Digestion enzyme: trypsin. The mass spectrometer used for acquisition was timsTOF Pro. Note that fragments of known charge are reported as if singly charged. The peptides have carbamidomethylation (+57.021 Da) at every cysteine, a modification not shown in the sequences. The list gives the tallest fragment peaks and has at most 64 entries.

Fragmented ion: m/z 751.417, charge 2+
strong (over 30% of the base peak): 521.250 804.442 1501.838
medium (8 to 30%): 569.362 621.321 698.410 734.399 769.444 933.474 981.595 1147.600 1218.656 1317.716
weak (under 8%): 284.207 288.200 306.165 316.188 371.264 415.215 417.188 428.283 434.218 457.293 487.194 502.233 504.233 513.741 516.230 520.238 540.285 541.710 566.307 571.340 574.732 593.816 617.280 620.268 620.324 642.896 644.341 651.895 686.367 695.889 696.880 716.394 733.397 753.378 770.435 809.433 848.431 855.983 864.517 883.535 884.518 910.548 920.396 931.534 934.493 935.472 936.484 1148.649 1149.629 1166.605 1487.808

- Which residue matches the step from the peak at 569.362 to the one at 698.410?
  Observed difference: 129.048. Matching residue: glutamate (E). Residue mass: 129.043.

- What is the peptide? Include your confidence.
  ALVAK(hib)EALVSQMR
Reliability: fairly high, 90%

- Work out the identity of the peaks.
  prec+ (1501.84), y4+ (521.25), y7+ (804.44), y8+ (933.47), b5+ (569.36), y10+ (1218.66), b6+ (698.41), y11+ (1317.72), b9+ (981.60), y9+ (1147.60), b7+ (769.44), y6+ (733.40), y3+ (434.22), y3-NH3+ (417.19), y5+ (620.32), int. AK(hib)E (415.22), y4-NH3+ (504.23), y2+ (306.17), b8-H2O+ (864.52)

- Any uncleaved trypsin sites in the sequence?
  No, none.

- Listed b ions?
  b5, b6, b7 and b9.

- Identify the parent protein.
  Sorting nexin-29 (Snx29, Q9D3S3), residues 615 to 627.

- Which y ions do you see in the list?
  y2, y3, y4, y5, y6, y7, y8, y9, y10 and y11.